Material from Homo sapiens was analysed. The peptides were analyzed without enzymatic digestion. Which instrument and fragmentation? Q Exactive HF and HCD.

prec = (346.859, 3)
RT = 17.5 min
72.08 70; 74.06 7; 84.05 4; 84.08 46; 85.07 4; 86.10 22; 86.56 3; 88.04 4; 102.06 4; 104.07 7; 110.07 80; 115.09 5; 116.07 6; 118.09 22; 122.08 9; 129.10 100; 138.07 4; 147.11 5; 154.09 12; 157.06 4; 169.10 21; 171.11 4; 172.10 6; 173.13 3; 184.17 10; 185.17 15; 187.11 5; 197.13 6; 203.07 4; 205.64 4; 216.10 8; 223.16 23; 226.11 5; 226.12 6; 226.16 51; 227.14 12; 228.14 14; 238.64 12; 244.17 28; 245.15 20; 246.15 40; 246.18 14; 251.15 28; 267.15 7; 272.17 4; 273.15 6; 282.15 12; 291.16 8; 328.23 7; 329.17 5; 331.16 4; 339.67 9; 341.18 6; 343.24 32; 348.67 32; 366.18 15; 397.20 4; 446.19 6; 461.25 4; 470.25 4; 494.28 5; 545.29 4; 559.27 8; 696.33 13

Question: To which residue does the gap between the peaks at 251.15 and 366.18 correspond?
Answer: The distance between the peaks is 115.03, which fits the residue mass of aspartate (D), 115.03.

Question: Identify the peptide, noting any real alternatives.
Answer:
* HLDKSDPKV	almost certain, 99%

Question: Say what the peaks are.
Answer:
72.08  V immonium
84.08  K-NH3 immonium
86.10  L/I immonium
88.04  D immonium
110.07  H immonium
118.09  y1
203.07  int(SD)
223.16  a2
226.16  int(PK)
238.64  b4-H2O 2+
246.18  y2
251.15  b2
282.15  b5-H2O 2+
291.16  b5 2+
331.16  int(DKS)
339.67  b6-H2O 2+
341.18  parent-NH3 3+
343.24  y3
348.67  b6 2+
366.18  b3
397.20  b7 2+
446.19  int(DKSD)
461.25  b8 2+
494.28  b4
696.33  b6

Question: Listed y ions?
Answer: y1, y2 and y3.